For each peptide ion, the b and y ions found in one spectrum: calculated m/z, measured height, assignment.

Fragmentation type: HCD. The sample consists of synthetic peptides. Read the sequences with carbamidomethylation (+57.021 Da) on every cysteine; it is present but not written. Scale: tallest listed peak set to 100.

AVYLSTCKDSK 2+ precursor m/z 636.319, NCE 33
147.113	5	y1
171.113	25	b2
234.145	26	y2
334.176	33	b3
349.172	6	y3
413.192	6	y7++
447.260	2	b4
469.734	8	y8++
477.267	8	y4
551.266	26	y9++
600.800	4	y10++
637.297	14	y5
738.345	22	y6
825.377	100	y7
938.461	45	y8
1038.492	9	b9
1101.525	48	y9
1125.525	1	b10

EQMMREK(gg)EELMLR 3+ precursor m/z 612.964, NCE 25
175.119	4	y1
258.108	9	b2
288.203	5	y2
389.149	2	b3
419.243	9	y3
516.779	5	y7++
532.328	14	y4
659.351	25	y9++
661.370	18	y5
724.871	43	y10++
790.391	100	y11++
805.333	2	b6
854.421	3	y12++
1161.593	3	y8

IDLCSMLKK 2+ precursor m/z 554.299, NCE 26
147.113	19	y1
229.118	41	b2
275.208	12	y2
342.202	10	b3
383.701	2	y6++
388.292	4	y3
440.243	100	y7++
497.757	55	y8++
502.233	2	b4
519.332	4	y4
606.364	26	y5
720.305	7	b6
766.395	49	y6
833.390	5	b7
879.479	63	y7
961.485	2	b8
994.506	60	y8

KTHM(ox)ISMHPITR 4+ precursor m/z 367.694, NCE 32
175.119	16	y1
243.655	53	y4++
257.626	1	b4++
276.167	34	y2
312.185	15	y5++
357.684	2	b6++
367.209	8	b3
377.705	2	y6++
389.251	50	y3
413.543	1	y10+++
421.221	8	y7++
477.763	3	y8++
486.303	100	y4
514.244	2	b4
551.281	1	y9++
623.362	11	y5
754.403	4	y6
841.435	6	y7

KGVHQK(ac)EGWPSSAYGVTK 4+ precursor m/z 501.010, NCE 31
147.113	14	y1
186.124	3	b2
248.160	34	y2
284.160	7	y5++
285.192	3	b3
347.229	7	y3
360.711	8	b6++
363.195	3	y7++
364.858	11	b9+++
404.250	45	y4
422.251	18	b4
425.233	11	b7++
453.743	36	b8++
455.237	16	y9++
546.783	100	b9++
550.310	5	b5
567.314	55	y5
595.309	6	b10++
638.351	31	y6
638.825	4	b11++
682.341	1	b12++
717.860	2	b13++
720.415	5	b6
725.383	56	y7
812.415	25	y8
849.458	7	b7
906.479	23	b8
908.455	2	y16++
909.468	8	y9
1092.558	17	b9

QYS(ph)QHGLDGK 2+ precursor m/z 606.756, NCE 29
147.113	11	y1
204.134	100	y2
292.129	6	b2
319.161	25	y3
432.245	8	y4
461.195	3	y8++
489.267	37	y5
626.326	32	y6
754.384	6	y7
921.383	7	y8

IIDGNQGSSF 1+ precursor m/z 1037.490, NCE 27
166.086	2	y1
227.175	19	b2
253.118	7	y2
342.202	17	b3
399.224	8	b4
513.267	50	b5
525.230	73	y5
639.273	21	y6
641.325	100	b6
696.295	21	y7
698.347	35	b7
785.379	24	b8
811.322	35	y8
872.411	13	b9
924.406	9	y9

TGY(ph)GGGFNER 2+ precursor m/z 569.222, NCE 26
159.076	28	b2
175.119	9	y1
304.162	7	y2
402.106	50	b3
418.204	14	y3
459.128	14	b4
490.187	19	y8++
516.149	5	b5
518.698	60	y9++
565.273	11	y4
573.170	2	b6
622.294	18	y5
679.316	31	y6
720.239	2	b7
736.337	100	y7
834.282	3	b8
963.324	3	b9
979.367	51	y8
1036.388	13	y9

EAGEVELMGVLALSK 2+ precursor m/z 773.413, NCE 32
147.113	13	y1
201.087	18	b2
234.145	40	y2
258.108	33	b3
347.229	31	y3
387.151	42	b4
418.266	47	y4
466.286	1	y9++
486.219	18	b5
531.350	41	y5
615.262	8	b6
630.419	9	y6
673.373	1	y13++
687.440	92	y7
728.346	7	b7
818.480	90	y8
859.387	2	b8
916.408	4	b9
931.565	71	y9
1015.477	3	b10
1060.607	100	y10
1128.561	2	b11
1159.676	61	y11
1288.718	5	y12
1345.740	14	y13

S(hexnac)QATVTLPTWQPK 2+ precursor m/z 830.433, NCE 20
244.166	25	y2
372.224	10	y3
621.348	2	y11++
690.330	1	b5
756.404	100	y6
869.488	24	y7
970.536	72	y8
1069.604	18	y9
1170.652	11	y10
1241.689	20	y11